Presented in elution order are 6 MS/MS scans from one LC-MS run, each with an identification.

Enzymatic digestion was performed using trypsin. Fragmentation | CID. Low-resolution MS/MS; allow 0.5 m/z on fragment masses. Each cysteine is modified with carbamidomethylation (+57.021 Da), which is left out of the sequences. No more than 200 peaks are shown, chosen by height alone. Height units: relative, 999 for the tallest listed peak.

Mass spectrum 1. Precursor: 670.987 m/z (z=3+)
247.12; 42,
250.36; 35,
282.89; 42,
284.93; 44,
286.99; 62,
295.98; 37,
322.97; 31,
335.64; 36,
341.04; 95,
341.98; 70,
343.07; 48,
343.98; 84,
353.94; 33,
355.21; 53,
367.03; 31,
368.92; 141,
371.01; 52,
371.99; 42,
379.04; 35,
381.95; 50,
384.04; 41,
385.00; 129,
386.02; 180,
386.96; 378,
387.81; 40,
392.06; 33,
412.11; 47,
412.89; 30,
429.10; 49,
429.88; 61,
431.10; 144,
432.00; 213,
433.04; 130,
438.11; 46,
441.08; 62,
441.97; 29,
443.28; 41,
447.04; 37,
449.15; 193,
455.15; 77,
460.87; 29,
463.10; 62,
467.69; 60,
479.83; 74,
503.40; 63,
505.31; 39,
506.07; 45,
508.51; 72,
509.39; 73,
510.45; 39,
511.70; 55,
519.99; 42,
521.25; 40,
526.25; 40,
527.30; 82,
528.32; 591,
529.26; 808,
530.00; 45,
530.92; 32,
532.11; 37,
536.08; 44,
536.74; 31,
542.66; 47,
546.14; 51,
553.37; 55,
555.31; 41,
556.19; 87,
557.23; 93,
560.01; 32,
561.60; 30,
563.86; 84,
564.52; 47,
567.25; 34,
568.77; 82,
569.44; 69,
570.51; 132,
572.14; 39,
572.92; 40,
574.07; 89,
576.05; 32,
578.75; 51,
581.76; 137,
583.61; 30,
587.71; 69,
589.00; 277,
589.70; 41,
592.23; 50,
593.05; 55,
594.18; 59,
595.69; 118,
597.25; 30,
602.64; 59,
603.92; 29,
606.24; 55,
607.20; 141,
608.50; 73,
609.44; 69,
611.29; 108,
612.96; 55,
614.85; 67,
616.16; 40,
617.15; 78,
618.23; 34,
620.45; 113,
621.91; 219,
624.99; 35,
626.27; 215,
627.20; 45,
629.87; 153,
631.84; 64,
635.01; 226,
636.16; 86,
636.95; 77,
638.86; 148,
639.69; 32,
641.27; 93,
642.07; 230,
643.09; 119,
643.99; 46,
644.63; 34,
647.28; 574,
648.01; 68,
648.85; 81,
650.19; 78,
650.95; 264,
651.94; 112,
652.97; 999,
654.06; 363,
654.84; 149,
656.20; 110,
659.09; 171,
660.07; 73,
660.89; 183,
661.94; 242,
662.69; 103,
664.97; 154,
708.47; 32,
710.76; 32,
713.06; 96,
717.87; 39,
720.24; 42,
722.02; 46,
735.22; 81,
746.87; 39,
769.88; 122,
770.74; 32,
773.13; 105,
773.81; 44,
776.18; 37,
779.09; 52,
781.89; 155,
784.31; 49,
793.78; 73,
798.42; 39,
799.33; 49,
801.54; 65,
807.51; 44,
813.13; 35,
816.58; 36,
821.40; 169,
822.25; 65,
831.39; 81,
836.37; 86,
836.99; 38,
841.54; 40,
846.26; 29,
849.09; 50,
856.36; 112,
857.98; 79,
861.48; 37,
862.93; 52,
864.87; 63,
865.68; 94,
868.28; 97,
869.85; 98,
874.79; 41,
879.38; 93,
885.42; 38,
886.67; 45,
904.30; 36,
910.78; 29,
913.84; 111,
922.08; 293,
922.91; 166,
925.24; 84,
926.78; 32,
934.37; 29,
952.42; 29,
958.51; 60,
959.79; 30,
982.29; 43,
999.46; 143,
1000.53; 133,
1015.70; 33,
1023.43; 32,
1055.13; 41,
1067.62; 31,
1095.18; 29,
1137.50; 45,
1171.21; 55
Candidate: APNGDNTVANVHSGIDSTNK, 99%
Monoisotopic mass: 2009.9403 Da; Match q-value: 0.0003
Explained peaks: y10^2 at 529.26, y19^3 at 647.28, y18^2 at 922.08, y12^2 at 621.91, y4 at 449.15, y8 at 821.40, b16^2 at 781.89, b12^2 at 595.69, y16^2 at 836.37, b11^2 at 527.30, b5 at 455.15, y8+i at 822.25, y9 at 958.51

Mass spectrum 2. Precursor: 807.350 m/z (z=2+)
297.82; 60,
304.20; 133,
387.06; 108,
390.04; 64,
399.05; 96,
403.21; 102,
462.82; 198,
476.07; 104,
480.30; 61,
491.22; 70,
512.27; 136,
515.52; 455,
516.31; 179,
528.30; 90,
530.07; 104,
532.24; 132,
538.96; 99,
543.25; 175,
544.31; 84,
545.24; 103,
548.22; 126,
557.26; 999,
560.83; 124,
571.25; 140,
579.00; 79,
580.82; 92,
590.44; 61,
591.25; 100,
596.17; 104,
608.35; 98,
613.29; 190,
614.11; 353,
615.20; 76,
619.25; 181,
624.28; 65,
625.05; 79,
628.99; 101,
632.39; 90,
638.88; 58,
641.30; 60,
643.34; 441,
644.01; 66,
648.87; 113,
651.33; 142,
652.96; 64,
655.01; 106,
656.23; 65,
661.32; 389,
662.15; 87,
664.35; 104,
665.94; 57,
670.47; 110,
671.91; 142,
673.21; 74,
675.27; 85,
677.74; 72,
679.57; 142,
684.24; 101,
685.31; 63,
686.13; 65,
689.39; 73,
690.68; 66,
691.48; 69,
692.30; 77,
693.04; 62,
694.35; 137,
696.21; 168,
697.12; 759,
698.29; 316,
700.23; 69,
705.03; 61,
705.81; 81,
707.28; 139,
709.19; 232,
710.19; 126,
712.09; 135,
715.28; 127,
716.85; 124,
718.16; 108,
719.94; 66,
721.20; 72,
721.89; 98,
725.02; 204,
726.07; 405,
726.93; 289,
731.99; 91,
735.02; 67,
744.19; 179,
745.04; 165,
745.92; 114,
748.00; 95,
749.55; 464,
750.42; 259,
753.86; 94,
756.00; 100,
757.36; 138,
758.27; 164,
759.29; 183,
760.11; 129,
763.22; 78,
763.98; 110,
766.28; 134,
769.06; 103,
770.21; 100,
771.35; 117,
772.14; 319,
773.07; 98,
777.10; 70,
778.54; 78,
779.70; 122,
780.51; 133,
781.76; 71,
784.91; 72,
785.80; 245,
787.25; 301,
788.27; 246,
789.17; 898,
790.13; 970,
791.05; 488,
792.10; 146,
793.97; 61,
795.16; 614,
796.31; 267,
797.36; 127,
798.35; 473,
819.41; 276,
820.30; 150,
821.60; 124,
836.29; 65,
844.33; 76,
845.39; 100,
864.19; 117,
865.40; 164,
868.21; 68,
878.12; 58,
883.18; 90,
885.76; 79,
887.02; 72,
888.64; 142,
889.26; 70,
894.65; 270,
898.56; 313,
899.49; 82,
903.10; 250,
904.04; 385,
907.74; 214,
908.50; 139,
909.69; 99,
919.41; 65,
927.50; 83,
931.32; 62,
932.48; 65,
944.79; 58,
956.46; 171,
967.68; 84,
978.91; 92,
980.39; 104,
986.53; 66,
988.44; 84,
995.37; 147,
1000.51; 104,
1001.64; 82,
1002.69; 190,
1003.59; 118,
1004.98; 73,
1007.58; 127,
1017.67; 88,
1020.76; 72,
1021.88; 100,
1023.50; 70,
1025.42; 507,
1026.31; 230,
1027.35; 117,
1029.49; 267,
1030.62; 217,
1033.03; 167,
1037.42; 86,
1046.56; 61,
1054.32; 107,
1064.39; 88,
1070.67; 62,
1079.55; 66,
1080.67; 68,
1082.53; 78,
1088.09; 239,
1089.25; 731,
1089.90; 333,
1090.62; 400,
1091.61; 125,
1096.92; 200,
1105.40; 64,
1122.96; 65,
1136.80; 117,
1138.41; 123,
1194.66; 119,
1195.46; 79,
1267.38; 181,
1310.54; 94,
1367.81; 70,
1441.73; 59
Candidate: AFQELCDMSEVER, 90%
Monoisotopic mass: 1612.6861 Da; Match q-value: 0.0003
Explained peaks: y8 at 1025.42, precursor-H2O^2 at 798.35, b6 at 749.55, y12^2 at 772.14, y8+i at 1026.31, y5 at 619.25, y10 at 1267.38, y7 at 865.40, b8 at 995.37, b5-H2O at 571.25, y2 at 304.20, y4 at 532.24, y9 at 1138.41, b4 at 476.07, y3 at 403.21, b11 at 1310.54, b9-H2O at 1064.39, b9 at 1082.53

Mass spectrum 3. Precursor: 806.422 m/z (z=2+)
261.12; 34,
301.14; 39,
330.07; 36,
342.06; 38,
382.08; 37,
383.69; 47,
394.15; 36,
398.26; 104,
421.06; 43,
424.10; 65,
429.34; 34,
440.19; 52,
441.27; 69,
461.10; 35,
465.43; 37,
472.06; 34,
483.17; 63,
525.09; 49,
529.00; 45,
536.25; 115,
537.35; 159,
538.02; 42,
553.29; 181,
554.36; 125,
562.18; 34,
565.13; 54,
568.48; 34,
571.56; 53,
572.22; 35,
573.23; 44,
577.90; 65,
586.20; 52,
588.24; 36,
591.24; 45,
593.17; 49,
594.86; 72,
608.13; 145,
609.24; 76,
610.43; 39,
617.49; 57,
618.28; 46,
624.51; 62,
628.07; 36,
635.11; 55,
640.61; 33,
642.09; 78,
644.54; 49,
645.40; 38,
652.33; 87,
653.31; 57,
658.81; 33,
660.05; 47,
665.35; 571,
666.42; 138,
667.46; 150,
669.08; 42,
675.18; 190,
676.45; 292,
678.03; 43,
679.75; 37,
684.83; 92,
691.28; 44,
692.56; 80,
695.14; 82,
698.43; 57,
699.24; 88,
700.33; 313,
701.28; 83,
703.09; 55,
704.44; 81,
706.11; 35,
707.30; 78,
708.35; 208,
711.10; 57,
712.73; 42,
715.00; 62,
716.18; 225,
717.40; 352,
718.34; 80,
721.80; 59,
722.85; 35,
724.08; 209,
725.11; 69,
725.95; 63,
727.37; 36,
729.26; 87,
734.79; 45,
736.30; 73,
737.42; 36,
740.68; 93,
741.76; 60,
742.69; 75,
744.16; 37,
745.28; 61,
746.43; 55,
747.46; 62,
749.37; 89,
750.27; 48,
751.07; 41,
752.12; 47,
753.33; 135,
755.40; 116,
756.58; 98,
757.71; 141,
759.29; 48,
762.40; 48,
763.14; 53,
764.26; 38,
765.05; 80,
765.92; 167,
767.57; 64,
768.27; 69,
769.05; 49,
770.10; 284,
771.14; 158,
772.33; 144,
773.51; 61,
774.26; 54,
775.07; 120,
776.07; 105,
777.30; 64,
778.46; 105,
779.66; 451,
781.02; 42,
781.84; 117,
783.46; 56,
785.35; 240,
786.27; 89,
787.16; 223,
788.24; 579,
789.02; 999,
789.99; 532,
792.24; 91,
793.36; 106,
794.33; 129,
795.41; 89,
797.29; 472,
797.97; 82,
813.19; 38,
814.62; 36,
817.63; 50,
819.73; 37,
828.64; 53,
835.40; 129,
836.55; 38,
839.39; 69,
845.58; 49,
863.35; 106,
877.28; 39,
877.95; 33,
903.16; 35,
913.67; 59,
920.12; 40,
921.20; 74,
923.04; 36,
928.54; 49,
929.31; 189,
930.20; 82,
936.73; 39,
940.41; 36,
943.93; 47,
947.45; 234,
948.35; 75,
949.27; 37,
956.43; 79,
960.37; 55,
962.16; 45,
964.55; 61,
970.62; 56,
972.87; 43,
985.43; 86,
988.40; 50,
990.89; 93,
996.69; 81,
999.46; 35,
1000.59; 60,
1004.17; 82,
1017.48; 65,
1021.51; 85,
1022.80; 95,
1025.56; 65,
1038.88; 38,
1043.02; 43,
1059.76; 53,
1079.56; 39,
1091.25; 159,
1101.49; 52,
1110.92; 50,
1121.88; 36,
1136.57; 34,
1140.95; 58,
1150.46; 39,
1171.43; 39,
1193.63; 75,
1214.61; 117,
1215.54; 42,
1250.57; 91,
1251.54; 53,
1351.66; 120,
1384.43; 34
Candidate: FLTGGDGEGIGPLPGPK, 99%
Monoisotopic mass: 1610.8304 Da; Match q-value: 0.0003
Explained peaks: y7 at 665.35, precursor-H2O^2 at 797.29, y15^2 at 676.45, b10 at 947.45, b10-H2O at 929.31, y7+i at 666.42, y9 at 835.40, y15 at 1351.66, b13 at 1214.61, y8 at 778.46, y4 at 398.26, y14 at 1250.57, y11 at 1021.51, b10-H2O+i at 930.20, b10+i at 948.35, y13 at 1193.63, y10 at 964.55, y14+i at 1251.54, b12 at 1101.49, b8-H2O at 759.29, b6-H2O at 573.23, b13+i at 1215.54, y3 at 301.14, y9+i at 836.55, b2 at 261.12, y12 at 1136.57

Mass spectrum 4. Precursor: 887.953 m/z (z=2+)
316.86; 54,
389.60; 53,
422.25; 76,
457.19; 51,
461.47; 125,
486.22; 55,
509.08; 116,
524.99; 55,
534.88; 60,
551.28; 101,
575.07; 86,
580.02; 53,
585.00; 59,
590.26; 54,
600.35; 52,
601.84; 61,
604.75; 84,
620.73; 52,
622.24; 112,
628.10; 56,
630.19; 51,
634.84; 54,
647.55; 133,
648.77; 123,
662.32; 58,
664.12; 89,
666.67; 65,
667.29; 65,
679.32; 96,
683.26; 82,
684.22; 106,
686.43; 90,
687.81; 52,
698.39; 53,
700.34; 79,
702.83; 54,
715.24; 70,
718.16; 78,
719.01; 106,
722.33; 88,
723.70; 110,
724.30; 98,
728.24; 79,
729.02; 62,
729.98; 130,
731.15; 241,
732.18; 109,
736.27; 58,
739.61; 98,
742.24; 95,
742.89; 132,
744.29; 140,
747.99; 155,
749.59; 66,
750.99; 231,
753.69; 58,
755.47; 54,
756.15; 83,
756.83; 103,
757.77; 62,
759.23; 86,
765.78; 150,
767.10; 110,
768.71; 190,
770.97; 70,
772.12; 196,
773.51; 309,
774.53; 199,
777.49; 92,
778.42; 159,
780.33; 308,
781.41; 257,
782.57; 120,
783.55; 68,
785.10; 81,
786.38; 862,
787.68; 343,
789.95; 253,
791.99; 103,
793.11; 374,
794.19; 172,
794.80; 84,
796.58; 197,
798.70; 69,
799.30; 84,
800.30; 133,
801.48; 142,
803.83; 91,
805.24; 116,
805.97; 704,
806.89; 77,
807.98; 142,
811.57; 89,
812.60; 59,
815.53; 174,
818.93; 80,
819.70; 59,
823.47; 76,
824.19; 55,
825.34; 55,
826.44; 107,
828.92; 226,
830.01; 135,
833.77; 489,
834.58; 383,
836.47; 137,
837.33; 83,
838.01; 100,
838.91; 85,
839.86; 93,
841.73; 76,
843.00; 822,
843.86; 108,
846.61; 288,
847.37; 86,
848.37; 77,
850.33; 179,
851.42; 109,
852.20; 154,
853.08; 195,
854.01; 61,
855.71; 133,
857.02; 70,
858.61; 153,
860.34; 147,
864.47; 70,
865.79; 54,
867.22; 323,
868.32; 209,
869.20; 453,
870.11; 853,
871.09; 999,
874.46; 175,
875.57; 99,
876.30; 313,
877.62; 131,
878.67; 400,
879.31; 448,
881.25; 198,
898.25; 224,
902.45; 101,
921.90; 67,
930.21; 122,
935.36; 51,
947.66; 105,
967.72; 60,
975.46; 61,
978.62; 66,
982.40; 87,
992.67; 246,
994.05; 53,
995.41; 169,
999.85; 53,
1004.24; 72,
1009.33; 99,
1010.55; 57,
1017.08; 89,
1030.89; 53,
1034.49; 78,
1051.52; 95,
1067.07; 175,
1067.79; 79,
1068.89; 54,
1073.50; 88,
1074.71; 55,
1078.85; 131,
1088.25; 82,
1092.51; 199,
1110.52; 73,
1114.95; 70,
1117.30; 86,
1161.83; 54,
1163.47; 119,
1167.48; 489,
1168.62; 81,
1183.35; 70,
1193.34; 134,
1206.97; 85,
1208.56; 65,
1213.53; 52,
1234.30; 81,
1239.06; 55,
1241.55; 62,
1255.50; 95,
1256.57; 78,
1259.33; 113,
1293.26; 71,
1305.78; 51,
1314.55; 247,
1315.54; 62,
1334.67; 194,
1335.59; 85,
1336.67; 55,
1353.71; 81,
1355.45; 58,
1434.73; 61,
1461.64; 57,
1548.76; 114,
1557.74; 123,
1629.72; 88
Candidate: VTIFFGTQTGTAEGFAK, 99%
Monoisotopic mass: 1773.8938 Da; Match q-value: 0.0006
Explained peaks: y12 at 1167.48, precursor-H2O^2 at 879.31, y15^2 at 787.68, y8 at 780.33, y13 at 1314.55, y9 at 881.25, b9 at 995.41, b15 at 1557.74, y6 at 622.24, y5 at 551.28, y10 at 1009.33, y12+i at 1168.62, b13 at 1353.71, b10-H2O at 1034.49, y4 at 422.25, y11 at 1110.52, y13+i at 1315.54, y14 at 1461.64, b5-H2O at 590.26

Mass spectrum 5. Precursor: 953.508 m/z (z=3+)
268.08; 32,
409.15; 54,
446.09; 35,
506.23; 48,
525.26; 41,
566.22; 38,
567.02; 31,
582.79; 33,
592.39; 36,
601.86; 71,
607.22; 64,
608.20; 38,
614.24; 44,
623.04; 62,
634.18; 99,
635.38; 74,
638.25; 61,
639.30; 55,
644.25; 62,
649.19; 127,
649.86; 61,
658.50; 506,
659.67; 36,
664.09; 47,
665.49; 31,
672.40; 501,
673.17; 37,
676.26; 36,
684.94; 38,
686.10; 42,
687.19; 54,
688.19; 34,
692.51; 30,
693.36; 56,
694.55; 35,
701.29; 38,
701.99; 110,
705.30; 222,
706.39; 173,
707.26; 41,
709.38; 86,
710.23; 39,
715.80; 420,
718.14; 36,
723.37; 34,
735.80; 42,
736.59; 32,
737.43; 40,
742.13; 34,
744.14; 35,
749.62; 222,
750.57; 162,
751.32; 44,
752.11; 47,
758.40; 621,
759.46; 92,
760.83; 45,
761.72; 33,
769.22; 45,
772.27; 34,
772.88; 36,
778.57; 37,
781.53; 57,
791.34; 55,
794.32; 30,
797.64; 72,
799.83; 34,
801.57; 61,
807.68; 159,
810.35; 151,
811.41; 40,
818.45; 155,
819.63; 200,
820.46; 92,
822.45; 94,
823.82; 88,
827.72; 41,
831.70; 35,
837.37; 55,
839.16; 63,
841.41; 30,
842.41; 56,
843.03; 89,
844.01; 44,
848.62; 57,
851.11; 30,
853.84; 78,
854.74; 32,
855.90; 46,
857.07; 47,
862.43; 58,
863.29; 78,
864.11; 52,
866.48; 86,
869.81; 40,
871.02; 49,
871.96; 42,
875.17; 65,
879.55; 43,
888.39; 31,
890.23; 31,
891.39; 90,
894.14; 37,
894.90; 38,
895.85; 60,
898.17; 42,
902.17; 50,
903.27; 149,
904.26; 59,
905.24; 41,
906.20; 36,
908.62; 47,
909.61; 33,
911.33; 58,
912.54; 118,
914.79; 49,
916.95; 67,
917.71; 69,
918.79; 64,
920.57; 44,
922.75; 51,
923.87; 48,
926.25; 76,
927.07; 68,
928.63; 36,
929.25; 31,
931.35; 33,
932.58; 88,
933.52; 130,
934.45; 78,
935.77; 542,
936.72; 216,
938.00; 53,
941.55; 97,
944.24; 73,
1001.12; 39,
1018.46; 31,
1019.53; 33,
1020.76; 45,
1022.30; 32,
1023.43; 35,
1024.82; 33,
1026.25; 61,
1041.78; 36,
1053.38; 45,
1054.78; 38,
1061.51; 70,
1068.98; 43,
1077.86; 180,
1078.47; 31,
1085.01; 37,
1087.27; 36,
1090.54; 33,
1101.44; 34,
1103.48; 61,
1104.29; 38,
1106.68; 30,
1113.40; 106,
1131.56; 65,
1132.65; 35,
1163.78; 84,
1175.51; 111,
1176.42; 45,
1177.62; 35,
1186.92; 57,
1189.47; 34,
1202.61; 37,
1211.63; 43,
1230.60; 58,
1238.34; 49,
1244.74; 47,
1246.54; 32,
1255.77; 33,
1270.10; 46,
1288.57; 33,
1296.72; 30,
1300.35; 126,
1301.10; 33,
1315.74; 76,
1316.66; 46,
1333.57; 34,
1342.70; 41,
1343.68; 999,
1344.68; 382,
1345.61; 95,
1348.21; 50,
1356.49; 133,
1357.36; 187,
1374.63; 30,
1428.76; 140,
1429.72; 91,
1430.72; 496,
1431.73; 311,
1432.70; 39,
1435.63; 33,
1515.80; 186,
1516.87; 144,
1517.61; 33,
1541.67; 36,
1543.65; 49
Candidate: TYVDKPNSIILAISPANQDIATSDAIK, 99%
Monoisotopic mass: 2857.5073 Da; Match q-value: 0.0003
Explained peaks: y13 at 1343.68, b14^2 at 758.40, b12^2 at 658.50, y13^2 at 672.40, y14 at 1430.72, y14^2 at 715.80, y13+i at 1344.68, y14+i at 1431.73, b14-H2O^2 at 749.62, y7 at 705.30, b14 at 1515.80, b20^2 or y21^2 at 1077.86, y8 at 818.45, b14+i at 1516.87, b13 at 1428.76, y9 at 933.52, b25^2 at 1300.35, y11 at 1175.51, b21^2 at 1113.40, y6 at 634.18, b13+i at 1429.72, b22^2 at 1163.78, y9+i at 934.45, b12 at 1315.74, y10 at 1061.51, b10 at 1131.56, b5 at 607.22, b11 at 1244.74, b12+i at 1316.66, y11+i at 1176.42, b10+i at 1132.65, y12 at 1246.54, b9 at 1018.46

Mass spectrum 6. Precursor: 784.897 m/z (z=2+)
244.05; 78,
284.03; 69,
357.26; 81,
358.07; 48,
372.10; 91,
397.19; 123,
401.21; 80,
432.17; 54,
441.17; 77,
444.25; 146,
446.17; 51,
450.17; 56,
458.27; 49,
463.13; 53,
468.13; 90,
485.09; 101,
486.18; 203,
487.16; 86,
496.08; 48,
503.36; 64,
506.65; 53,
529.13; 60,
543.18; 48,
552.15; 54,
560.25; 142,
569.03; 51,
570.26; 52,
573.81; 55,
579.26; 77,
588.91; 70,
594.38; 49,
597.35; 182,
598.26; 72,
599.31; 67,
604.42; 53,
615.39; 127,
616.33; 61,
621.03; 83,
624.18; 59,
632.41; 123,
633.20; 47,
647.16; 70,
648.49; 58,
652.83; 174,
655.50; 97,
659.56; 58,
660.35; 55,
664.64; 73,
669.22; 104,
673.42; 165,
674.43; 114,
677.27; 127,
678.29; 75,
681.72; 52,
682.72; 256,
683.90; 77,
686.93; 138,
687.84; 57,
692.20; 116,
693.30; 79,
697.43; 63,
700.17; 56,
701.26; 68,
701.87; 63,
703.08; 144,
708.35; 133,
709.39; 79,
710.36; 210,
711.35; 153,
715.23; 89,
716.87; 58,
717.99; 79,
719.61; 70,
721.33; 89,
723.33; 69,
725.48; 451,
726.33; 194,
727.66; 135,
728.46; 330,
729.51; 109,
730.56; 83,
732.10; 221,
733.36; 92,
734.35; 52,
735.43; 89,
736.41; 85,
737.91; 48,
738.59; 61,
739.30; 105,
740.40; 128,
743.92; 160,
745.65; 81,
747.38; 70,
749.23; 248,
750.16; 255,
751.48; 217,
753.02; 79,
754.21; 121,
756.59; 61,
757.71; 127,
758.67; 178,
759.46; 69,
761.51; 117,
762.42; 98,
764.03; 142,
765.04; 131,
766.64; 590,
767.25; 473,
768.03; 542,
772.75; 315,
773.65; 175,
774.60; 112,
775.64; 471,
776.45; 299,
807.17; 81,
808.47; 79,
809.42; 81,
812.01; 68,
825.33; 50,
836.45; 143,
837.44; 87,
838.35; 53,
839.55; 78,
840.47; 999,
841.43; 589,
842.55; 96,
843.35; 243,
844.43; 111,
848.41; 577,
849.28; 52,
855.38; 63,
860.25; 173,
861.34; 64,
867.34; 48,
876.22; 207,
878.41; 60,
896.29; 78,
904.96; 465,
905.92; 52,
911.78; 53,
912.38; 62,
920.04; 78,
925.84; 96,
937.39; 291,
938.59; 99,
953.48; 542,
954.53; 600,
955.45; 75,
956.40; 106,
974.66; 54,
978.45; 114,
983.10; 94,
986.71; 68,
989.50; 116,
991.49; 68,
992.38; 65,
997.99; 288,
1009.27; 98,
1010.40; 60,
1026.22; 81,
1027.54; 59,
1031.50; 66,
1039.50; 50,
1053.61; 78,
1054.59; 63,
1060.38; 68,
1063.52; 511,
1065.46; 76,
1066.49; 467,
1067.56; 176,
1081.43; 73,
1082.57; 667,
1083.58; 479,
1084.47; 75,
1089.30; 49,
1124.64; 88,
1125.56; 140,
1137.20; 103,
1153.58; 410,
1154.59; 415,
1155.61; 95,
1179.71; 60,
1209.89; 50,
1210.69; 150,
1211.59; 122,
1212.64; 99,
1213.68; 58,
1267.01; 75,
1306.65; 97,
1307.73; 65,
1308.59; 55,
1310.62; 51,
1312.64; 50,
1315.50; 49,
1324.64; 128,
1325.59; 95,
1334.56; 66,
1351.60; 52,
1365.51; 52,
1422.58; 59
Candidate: EEMIETYLQTLAK, 90%
Monoisotopic mass: 1567.7804 Da; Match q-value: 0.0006
Explained peaks: precursor-H2O^2 at 775.64, y9 at 1066.49, y8 at 937.39, y9+i at 1067.56, y6 at 673.42, y7 at 836.45, y5 at 560.25, b5 at 632.41, b4-H2O at 485.09, b8 at 1009.27, b6 at 733.36, b3-H2O at 372.10, b6-H2O at 715.23, y7+i at 837.44, b7 at 896.29, b8-H2O at 991.49, b11-NH3 at 1334.56, b4 at 503.36, b7-H2O at 878.41, b8+i at 1010.40, y10 at 1179.71, y4 at 432.17, b6+i at 734.35, b11 at 1351.60, y11 at 1310.62